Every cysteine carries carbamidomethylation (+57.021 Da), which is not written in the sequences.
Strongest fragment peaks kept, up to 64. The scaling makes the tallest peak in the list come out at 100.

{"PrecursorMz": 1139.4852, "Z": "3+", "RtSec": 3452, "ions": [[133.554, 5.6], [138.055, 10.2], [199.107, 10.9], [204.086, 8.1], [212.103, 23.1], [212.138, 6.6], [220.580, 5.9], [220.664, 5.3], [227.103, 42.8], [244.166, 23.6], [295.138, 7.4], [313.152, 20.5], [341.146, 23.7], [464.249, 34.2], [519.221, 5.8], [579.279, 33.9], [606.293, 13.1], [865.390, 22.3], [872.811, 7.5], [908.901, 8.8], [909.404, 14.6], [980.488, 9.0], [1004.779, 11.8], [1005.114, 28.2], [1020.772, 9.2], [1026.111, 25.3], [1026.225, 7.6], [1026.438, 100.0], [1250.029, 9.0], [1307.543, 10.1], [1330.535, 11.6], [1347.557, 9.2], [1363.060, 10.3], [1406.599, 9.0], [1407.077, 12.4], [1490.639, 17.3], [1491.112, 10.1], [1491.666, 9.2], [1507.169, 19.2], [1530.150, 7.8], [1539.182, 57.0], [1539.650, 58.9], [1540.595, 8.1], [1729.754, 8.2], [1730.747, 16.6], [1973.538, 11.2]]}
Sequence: GGPEPPASSEM[+15.9949]DDNSLSPEACYECKIN[+0.9840]GYPK (confidence 85%) or none of these (confidence 15%)
Chemical formula: C142H214N36O56S3 | Calculated monoisotopic mass: 3415.4167 Da | Intensity explained: 33% | Bond coverage: 11 of 30 | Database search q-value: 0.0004 | Species: Mus musculus | Order not fixed by the main ion series: G1-P3, P5-A7, S8-E10, M11-L16, P18-E23, C24-K25, G28-Y29, P30-K31
Fragment matches: 244.17 -> y2 | 464.25 -> y4 | 579.28 -> y5 | 980.49 -> y8 | 1729.75 -> y14 | 865.39 -> y14++ | 908.90 -> y15++ | 212.10 -> b3 | 341.15 -> b4 | 606.29 -> b7 | 909.40 -> b10 | 1363.06 -> b25++ | 1530.15 -> y27-NH3++ | 313.15 -> a4 | 1730.75 -> y14 M+1

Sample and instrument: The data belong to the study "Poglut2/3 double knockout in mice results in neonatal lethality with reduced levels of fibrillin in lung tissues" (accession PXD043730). The sample originates from Mus musculus. The sample was digested using trypsin. MS2 spectra: HCD, acquired on Q Exactive.